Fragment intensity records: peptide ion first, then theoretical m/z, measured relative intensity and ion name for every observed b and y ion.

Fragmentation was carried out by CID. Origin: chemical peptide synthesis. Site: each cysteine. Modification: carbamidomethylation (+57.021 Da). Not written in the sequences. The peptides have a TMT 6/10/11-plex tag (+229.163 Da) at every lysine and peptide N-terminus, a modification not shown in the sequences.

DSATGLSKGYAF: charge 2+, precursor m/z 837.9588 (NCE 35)
- 345.197  15 b1
- 432.229  10 b2
- 503.266  10 b3
- 586.829  5 y9(2+)
- 604.314  8 b4
- 609.858  17 b8(2+)
- 622.348  1 y10(2+)
- 638.369  30 b9(2+)
- 661.335  11 b5
- 665.864  1 y11(2+)
- 719.901  100 b10(2+)
- 755.419  100 b11(2+)
- 774.419  18 b6
- 814.466  12 y5
- 861.452  6 b7
- 901.498  18 y6
- 1014.582  5 y7
- 1071.604  15 y8
- 1172.651  13 y9
- 1218.709  1 b8
- 1243.688  5 y10
- 1330.720  14 y11

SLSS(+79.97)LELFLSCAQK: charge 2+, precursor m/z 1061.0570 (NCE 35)
- 376.276  23 y1
- 430.286  9 b2
- 504.334  6 y2
- 517.318  9 b3
- 541.797  3 y7(2+)
- 575.371  6 y3
- 598.339  1 y8(2+)
- 662.860  3 y9(2+)
- 684.317  8 b4
- 719.402  7 y10(2+)
- 735.402  12 y4
- 797.401  6 b5
- 802.901  3 y11(2+)
- 822.434  32 y5
- 846.417  9 y12(2+)
- 902.960  9 y13(2+)
- 926.443  52 b6
- 935.518  45 y6
- 1039.527  100 b7
- 1082.587  24 y7
- 1186.596  15 b8
- 1195.671  24 y8
- 1299.680  10 b9
- 1324.713  17 y9
- 1386.712  1 b10
- 1437.797  26 y10
- 1546.743  1 b11
- 1604.796  2 y11
- 1617.780  2 b12
- 1691.828  1 y12
- 1745.838  5 b13
- 1804.912  2 y13

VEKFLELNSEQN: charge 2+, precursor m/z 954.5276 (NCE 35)
- 329.239  2 b1
- 458.281  5 b2
- 591.237  4 y5
- 602.871  30 b6(2+)
- 659.413  20 b7(2+)
- 704.321  3 y6
- 716.434  52 b8(2+)
- 725.891  2 y10(2+)
- 759.950  23 b9(2+)
- 790.412  2 y11(2+)
- 815.539  24 b3
- 824.472  44 b10(2+)
- 833.364  16 y7
- 888.501  100 b11(2+)
- 962.608  5 b4
- 1075.692  14 b5
- 1204.734  22 b6
- 1317.818  13 b7
- 1431.861  7 b8
- 1450.774  2 y10
- 1518.893  2 b9
- 1579.817  2 y11
- 1647.936  4 b10

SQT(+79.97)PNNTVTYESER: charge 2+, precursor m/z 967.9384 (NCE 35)
- 317.202  3 b1
- 391.194  3 y3
- 445.261  2 b2
- 520.236  1 y4
- 626.275  3 b3
- 683.299  3 y5
- 723.328  2 b4
- 784.347  7 y6
- 837.371  2 b5
- 883.416  3 y7
- 951.413  6 b6
- 984.463  3 y8
- 1098.506  4 y9
- 1151.530  1 b8
- 1212.549  1 y10
- 1309.602  100 y11
- 1544.683  2 b11

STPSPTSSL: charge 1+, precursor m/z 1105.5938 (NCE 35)
- 317.202  6 b1
- 418.250  69 b2
- 504.266  51 y5
- 515.303  1 b3
- 591.298  6 y6
- 602.335  100 b4
- 688.351  78 y7
- 699.387  2 b5
- 789.399  48 y8
- 800.435  50 b6
- 887.467  67 b7
- 974.499  94 b8